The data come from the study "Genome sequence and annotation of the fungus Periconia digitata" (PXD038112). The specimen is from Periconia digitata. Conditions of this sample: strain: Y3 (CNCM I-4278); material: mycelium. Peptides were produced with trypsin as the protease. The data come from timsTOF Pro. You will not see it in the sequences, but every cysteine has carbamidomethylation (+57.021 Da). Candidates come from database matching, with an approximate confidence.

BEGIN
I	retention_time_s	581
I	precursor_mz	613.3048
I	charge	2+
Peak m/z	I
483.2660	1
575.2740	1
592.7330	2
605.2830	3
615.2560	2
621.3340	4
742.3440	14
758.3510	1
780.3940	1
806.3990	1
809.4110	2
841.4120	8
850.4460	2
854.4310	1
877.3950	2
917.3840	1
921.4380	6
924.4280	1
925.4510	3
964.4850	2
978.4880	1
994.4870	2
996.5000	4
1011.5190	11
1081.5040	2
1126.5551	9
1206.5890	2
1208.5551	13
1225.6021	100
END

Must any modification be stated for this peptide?
The answer is no.

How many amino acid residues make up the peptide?
Length: 12 residues.

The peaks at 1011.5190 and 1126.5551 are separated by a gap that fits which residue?
Subtraction gives 115.0361, which matches the residue mass of aspartate (D) (115.0269).

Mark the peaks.
y(6) 605.2830, y(7) +H 742.3440, y(8) +V 841.4120, y(10) +GL 1011.5190, y(11) +D 1126.5551, b(6) 621.3340, b(9) +NAD 921.4380, y(10)-NH3 994.4870

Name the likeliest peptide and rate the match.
{"VDGLVHNADTGK": "very strong"}